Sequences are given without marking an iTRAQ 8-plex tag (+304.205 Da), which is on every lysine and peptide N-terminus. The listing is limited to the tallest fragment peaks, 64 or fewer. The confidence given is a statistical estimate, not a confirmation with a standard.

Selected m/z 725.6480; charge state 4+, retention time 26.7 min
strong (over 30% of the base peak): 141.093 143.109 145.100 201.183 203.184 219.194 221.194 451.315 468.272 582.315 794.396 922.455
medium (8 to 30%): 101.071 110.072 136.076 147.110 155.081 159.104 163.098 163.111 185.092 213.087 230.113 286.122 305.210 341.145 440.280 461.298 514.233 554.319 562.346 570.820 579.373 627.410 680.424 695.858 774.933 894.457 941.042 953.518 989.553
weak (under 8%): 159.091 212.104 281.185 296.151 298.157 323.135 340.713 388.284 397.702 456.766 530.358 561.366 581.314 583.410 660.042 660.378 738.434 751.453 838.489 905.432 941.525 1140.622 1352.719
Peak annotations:
m/z 451.315: y1
m/z 579.373: y2
m/z 680.424: y3
m/z 340.713: y3++
m/z 751.453: y4
m/z 838.489: y5
m/z 953.518: y6
m/z 941.042: y12++
m/z 989.553: y13++
m/z 660.042: y13+++
m/z 468.272: b1
m/z 582.315: b2
m/z 794.396: b4
m/z 922.455: b5
m/z 774.933: b8++
m/z 561.366: y2-H2O
m/z 562.346: y2-NH3
m/z 905.432: b5-NH3
m/z 440.280: a1
m/z 554.319: a2
m/z 894.457: a5
m/z 286.122: int(PGM)
m/z 341.145: int(PDQ)
m/z 514.233: int(PGMID)
m/z 627.410: int(PPK)
m/z 101.071: imm. Q
m/z 136.076: imm. Y
m/z 305.210: cleaved tag
m/z 660.378: y13+++ iso1
Peptide candidates:
  YNPDQPPKPGMIDSATQK | 0.99
Modifications: only the fixed ones
Molecular formula: C107[13C]21H207N32[15N]3O38S
Theoretical neutral mass: 2898.5678 Da
Mass error: -1.7 ppm
Share of listed intensity explained: 51%
Backbone bonds with an ion: 12 of 17
Precursor neutral mass: 2898.563 Da

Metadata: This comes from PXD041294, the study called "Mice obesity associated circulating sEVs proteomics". Plasma/serum diluted in PBS, differential centrifugation, ultracentrifugation at 160,000 x g with 0.22 µm filtration to isolate sEVs; trypsin digestion, iTRAQ 8-plex labelling, two-dimensional LC, Q Exactive Orbitrap DDA top 20. Conditions of this sample: organism: Mus musculus; strain: C57BL/6; material: circulating small extracellular vesicles from blood; extract: ultracentrifugation-purified small extracellular vesicles, tryptic peptides; diet: control diet and high fat diet samples mixed (iTRAQ). enzyme=trypsin. Tandem mass spectra were obtained on Q Exactive.